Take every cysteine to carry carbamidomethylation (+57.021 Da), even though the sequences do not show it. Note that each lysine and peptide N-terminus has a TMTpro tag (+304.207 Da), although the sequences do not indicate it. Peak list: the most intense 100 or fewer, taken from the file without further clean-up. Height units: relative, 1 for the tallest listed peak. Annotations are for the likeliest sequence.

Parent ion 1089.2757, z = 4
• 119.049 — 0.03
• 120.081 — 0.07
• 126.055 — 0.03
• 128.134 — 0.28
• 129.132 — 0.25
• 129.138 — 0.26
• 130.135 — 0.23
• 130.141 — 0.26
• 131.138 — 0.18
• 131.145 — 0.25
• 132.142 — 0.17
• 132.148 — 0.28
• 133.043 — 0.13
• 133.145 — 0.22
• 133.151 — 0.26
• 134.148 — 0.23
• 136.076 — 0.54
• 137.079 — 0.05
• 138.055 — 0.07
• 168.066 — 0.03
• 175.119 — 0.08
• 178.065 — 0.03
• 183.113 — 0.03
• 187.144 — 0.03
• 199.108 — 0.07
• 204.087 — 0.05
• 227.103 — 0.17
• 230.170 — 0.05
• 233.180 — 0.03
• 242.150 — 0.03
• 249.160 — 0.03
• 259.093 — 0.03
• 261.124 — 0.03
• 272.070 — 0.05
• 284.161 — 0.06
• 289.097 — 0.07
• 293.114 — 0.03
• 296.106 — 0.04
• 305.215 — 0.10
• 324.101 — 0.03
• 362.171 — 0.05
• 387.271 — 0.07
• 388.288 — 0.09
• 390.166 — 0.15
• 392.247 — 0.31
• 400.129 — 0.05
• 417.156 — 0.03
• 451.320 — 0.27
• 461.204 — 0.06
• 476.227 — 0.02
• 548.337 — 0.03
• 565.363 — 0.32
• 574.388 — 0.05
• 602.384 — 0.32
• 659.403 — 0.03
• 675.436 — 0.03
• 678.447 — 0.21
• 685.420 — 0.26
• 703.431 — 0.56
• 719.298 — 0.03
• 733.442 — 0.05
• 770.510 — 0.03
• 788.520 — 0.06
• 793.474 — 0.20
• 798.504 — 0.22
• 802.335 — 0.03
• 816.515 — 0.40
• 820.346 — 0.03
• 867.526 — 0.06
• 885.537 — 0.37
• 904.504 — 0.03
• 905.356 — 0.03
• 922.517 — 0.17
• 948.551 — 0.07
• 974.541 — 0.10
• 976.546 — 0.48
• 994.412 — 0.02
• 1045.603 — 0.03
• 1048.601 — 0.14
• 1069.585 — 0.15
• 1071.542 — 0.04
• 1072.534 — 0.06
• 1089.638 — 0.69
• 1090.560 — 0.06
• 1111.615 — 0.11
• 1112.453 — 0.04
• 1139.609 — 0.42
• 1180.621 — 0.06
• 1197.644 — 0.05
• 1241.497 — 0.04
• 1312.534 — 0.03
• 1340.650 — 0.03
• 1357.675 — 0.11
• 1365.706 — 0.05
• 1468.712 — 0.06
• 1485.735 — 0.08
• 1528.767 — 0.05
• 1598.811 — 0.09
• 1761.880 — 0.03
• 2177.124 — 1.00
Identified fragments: y1 +K (451.320), y2 +N (565.363), y3 +L (678.447), y4 +D (793.474), y5 +E (922.517), y6 +F (1069.585), y7 +Q (1197.644), y8 +C (1357.675), y9 +Q (1485.735), y10 +I (1598.811), y11 +Y (1761.880), b1 +S (392.247), b3 +PL (602.384), b4 +T (703.431), b5 +I (816.515), b6 +C (976.546), b7 +Y (1139.609), b9 +PE (1365.706), b10 +Y (1528.767), y2-NH3 (548.337), y5-H2O (904.504), y7-NH3 (1180.621), y8-NH3 (1340.650), y9-NH3 (1468.712), b4-H2O (685.420), b5-H2O (798.504), a3 (574.388), a4 (675.436), a5 (788.520), a6 (948.551), a7 (1111.615), int(PE-CO) (199.108), int(PE) (227.103), int(IQ) (242.150), int(EE) (259.093), int(YP) (261.124), int(QC) (289.097), int(EY) (293.114), int(CY-CO) (296.106), int(CY) (324.101), int(YPE) (390.166), int(QCQ) (417.156), int(PEYA) (461.204), imm. F (120.081), imm. C(cam) (133.043), imm. Y (136.076), intact tag (305.215), reporter ion (128.134), reporter ion (129.132), reporter ion (129.138), reporter ion (130.135), reporter ion (130.141), reporter ion (131.138), reporter ion (131.145), reporter ion (132.142), reporter ion (132.148), reporter ion (133.145), reporter ion (133.151), reporter ion (134.148), imm. Y iso1 (137.079)
Candidates, best first:
1. SPLTICYPEYAGSNTYEEAAAYIQCQFEDLNK	0.99
PTMs: only the fixed ones | Elemental formula: C181[13C]14H291N41[15N]4O63S2 | Calculated monoisotopic mass: 4353.0743 Da | Precursor mass error: -0.1 ppm | Matched intensity: 72% | Bonds covered: 19 of 31 | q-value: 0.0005 | Protein match: Guanine nucleotide-binding protein G(i) subunit alpha-1 (Gnai1, P10824) | Taxon: Rattus norvegicus | Observed mass: 4353.074 Da | Residues the ladder does not order: P2-L3, P8-E9, A11-A21

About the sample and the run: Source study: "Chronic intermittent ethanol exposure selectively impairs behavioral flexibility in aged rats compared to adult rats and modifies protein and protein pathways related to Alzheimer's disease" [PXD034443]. The sample originates from Rattus norvegicus. Sample details: material: hippocampus; time: aged (70 weeks old at start); tmt mix: ethanol gavage and water gavage rats; fraction: 1. The protein sample was treated with trypsin for digestion. Instrument | Q Exactive HF.